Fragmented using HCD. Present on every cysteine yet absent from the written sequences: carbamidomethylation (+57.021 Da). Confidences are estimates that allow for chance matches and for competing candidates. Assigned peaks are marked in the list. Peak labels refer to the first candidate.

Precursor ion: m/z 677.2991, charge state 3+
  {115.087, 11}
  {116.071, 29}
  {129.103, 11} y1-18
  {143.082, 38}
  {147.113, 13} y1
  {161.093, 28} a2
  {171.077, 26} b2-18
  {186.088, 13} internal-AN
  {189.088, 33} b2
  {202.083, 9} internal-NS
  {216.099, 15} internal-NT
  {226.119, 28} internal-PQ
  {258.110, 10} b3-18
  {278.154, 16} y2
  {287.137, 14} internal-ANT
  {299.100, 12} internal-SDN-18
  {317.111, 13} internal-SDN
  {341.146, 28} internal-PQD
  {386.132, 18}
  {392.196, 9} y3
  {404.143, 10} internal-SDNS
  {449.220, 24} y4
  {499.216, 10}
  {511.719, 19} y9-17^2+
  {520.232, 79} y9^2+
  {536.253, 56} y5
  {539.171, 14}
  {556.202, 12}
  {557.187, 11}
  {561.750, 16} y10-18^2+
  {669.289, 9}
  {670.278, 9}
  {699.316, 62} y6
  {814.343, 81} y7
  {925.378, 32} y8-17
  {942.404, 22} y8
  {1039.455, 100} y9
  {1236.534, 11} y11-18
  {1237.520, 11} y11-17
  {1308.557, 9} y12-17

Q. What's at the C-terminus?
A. Lysine, K.

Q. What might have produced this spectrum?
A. STSDNSIANTPQDYSGNMK 99%

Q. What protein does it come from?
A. Phosphatidylinositol-3-phosphate phosphatase MTMR7 (MTMR7, Q9Y216), residues 569 to 587.